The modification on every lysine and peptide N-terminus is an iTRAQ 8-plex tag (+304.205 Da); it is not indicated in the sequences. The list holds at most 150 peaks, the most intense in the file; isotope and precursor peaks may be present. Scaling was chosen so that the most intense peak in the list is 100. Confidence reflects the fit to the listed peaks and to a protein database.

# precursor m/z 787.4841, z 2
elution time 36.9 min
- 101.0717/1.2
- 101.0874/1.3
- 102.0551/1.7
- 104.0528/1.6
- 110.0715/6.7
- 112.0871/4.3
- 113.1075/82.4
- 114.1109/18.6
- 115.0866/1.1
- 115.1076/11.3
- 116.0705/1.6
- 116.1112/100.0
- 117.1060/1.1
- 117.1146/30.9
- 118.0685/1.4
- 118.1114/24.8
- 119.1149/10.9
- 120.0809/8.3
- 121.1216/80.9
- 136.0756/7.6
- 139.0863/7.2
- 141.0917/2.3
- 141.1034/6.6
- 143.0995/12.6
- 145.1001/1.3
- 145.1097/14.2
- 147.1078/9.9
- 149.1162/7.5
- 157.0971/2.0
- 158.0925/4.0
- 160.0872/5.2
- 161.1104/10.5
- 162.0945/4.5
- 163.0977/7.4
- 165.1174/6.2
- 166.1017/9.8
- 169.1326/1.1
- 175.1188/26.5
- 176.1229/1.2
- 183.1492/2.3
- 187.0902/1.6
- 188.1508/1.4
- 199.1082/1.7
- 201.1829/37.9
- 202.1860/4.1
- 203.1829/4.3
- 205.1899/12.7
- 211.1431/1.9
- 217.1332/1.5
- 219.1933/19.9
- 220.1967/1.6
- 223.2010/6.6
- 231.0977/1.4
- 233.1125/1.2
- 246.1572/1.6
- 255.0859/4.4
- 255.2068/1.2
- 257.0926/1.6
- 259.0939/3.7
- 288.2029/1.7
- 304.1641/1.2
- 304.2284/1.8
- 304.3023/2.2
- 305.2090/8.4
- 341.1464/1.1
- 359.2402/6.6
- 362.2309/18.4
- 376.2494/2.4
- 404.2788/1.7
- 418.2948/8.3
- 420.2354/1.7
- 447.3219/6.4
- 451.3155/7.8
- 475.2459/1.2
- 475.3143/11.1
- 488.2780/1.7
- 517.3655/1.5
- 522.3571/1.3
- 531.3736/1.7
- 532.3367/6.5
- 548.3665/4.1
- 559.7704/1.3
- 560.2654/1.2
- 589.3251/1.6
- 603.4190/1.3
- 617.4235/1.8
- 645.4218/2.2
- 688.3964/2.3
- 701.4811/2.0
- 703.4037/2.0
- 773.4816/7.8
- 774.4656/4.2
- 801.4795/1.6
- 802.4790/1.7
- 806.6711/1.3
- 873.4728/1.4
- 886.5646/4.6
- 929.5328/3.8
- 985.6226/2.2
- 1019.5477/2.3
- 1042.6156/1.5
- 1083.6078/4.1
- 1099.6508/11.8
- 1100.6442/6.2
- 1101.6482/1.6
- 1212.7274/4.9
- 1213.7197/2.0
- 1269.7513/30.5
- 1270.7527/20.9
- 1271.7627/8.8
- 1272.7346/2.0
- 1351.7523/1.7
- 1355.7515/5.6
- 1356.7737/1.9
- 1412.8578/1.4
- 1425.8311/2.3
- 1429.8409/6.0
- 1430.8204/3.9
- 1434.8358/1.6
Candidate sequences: {"GLGLQLVTELAR": 0.99}
PTMs: only the fixed ones | Formula: C63[13C]7H124N19[15N]O20 | Explained intensity: 55% | Protein: Zgc:110339 (A0A3Q1G4V0) | Species: Acanthochromis polyacanthus
Fragment ions:
175.1188	y1 +R
246.1572	y2 +A
359.2402	y3 +L
488.2780	y4 +E
589.3251	y5 +T
688.3964	y6 +V
801.4795	y7 +L
929.5328	y8 +Q
1042.6156	y9 +L
1099.6508	y10 +G
1212.7274	y11 +L
362.2309	b1 +G
475.3143	b2 +L
532.3367	b3 +G
645.4218	b4 +L
773.4816	b5 +Q
886.5646	b6 +L
985.6226	b7 +V
158.0925	y1-NH3
447.3219	a2
617.4235	a4
101.0717	imm Q
102.0551	imm E
112.0871	imm R-NH3
305.2090	whole tag
113.1075	tag reporter
114.1109	tag reporter
115.1076	tag reporter
116.1112	tag reporter
117.1060	tag reporter
117.1146	tag reporter
118.1114	tag reporter
119.1149	tag reporter
121.1216	tag reporter
176.1229	y1 M+1

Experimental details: organism=Acanthochromis polyacanthus. Sample details: material: whole brain; time: juvenile, 5 weeks old; extract: protein, tryptic peptides, SCX fractionated; mixed channels: control and elevated CO2 (short-term, long-term, inter-generational) for sensitive and tolerant parental phenotypes. Protease used: trypsin. Measured on Q Exactive HF.